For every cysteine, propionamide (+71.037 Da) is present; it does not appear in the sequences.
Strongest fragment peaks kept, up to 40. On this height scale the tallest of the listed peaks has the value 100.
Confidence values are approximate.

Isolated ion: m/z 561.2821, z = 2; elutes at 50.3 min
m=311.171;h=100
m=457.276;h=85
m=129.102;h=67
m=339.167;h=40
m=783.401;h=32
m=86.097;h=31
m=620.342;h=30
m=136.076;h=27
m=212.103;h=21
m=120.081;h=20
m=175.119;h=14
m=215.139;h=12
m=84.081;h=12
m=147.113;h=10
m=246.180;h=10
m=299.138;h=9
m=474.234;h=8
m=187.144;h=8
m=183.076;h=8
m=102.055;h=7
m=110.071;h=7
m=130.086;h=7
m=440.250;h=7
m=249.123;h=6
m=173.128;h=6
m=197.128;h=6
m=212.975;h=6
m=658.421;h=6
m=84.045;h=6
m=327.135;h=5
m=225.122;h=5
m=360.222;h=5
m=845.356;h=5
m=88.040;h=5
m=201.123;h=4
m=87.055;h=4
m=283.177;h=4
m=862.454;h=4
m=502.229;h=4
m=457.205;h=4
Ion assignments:
| m/z | ion |
|---|---|
| 84.045 | a1 |
| 84.081 | Imm-K-NH3 |
| 87.055 | Imm-N |
| 129.102 | y1-H2O |
| 130.086 | y1-NH3 |
| 136.076 | Imm-Y |
| 147.113 | y1 |
| 183.076 | b2 |
| 212.103 | a3 |
| 246.180 | y2 |
| 299.138 | int(YY-CO) |
| 311.171 | a4 |
| 327.135 | int(YY) |
| 339.167 | b4 |
| 360.222 | y3 |
| 440.250 | y4-NH3 |
| 457.276 | y4 |
| 474.234 | a5 |
| 502.229 | b5 |
| 620.342 | y5 |
| 783.401 | y6 |
Interpretation: [Gln->pyro-Glu]-QAGVYYPNVK (fairly confident, 90%)
Modified residues: cyclisation to pyroglutamate on the N-terminus
Theoretical neutral mass: 1120.5553 Da
Share of listed intensity explained: 76%
Precursor neutral mass: 1120.550 Da
Order not shown by the fragments: Q1-A2, G3-V4

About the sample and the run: This one is from Bos taurus. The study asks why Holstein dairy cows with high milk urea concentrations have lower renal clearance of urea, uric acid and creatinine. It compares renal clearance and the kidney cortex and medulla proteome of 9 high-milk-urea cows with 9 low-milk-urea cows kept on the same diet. The sample: strain: German Holstein; material: kidney cortex and medulla; medium: total mixed ration, 15% crude protein. Proteolysis: trypsin. Data were collected on Q Exactive HF.